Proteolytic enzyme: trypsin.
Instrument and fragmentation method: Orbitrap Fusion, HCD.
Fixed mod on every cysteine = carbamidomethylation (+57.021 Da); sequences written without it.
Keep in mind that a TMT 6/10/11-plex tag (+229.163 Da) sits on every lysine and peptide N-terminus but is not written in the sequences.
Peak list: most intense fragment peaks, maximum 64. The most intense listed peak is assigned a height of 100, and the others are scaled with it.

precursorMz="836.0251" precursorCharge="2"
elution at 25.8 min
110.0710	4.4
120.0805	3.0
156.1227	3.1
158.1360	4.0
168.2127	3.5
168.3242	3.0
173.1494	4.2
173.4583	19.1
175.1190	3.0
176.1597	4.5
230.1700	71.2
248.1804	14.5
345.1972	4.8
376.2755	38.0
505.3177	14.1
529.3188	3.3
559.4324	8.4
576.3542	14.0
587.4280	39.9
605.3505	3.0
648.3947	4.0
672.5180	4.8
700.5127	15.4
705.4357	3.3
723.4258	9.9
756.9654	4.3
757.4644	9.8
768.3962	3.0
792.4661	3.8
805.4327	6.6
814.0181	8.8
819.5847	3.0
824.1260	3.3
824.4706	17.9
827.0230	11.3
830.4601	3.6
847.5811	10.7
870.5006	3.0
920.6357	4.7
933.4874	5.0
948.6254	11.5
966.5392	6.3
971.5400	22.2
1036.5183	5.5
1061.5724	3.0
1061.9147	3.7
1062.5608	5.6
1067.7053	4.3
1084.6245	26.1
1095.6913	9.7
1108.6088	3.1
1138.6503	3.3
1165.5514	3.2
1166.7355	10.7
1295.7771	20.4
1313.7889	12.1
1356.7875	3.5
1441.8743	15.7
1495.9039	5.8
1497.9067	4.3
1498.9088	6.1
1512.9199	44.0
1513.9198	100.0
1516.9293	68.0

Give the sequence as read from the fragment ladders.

The precursor sits at m/z 836.0251 with charge 2+, so the neutral mass is 1670.036 Da.

y ions read from the C-terminal end; the starting point is water plus a proton (19.018):
y1 376.2755: +357.2577 = K(+229.16)
y2 505.3177: +129.0422 = E
y3 576.3542: +71.0365 = A
y4 723.4258: +147.0716 = F
y5 824.4706: +101.0448 = T
y6 971.5400: +147.0694 = F
y7 1084.6245: +113.0845 = L/I
Gap from the last y ion to MH+: 586.42 = K(+229.16) with the terminal +229.16

For the b series, read from the N-terminus and start from a proton (1.007):
b1 587.4280: +586.4207 = K(+229.16) with the terminal +229.16
b2 700.5127: +113.0847 = L/I
b3 847.5811: +147.0684 = F
b4 948.6254: +101.0443 = T
b5 1095.6913: +147.0659 = F
b6 1166.7355: +71.0442 = A
b7 1295.7771: +129.0416 = E
Subtracting water and the last b ion from MH+: 357.26 = K(+229.16)

It matches KIFTFAEK, which is 1670.038 Da by calculation. The mass differences alone cannot distinguish L from I.

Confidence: 0.99
Peak annotations: {"imm F": 120.0805, "cleaved tag": 230.1700, "y1+": 376.2755, "y2+": 505.3177, "a1+": 559.4324, "y3+": 576.3542, "b1+": 587.4280, "b7++": 648.3947, "a2+": 672.5180, "b2+": 700.5127, "y4+": 723.4258, "a3+": 819.5847, "y5+": 824.4706, "precursor-H2O++": 827.0230, "b3+": 847.5811, "a4+": 920.6357, "b4+": 948.6254, "y6+": 971.5400, "a5+": 1067.7053, "y7+": 1084.6245, "b5+": 1095.6913, "b6+": 1166.7355, "b7+": 1295.7771}